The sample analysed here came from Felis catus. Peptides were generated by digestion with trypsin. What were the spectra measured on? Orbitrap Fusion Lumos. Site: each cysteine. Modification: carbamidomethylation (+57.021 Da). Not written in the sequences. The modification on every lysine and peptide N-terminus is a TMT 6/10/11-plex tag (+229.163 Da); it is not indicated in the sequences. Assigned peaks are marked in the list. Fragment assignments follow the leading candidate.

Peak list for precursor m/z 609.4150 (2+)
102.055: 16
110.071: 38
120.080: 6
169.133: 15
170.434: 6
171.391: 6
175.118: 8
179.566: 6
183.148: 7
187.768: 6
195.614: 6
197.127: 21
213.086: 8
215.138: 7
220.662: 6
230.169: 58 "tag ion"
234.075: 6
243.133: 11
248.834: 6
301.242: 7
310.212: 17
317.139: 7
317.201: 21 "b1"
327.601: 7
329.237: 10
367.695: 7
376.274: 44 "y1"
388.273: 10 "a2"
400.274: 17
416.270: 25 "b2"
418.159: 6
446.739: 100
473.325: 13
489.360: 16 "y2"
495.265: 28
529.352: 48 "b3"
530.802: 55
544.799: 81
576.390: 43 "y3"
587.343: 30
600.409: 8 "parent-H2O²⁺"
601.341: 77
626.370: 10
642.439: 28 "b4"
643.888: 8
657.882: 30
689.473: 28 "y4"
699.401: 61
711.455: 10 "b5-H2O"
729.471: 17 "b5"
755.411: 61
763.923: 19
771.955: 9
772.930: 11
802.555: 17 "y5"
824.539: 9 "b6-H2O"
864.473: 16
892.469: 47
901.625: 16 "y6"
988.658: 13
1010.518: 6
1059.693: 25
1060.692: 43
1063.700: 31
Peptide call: SVLISLK (0.99)
Elemental formula: C51[13C]8H106N10[15N]2O14 | Calculated monoisotopic mass: 1216.8161 Da | Share of listed intensity explained: 28% | Cleavages seen: 6 of 6 | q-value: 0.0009 | Species: Felis catus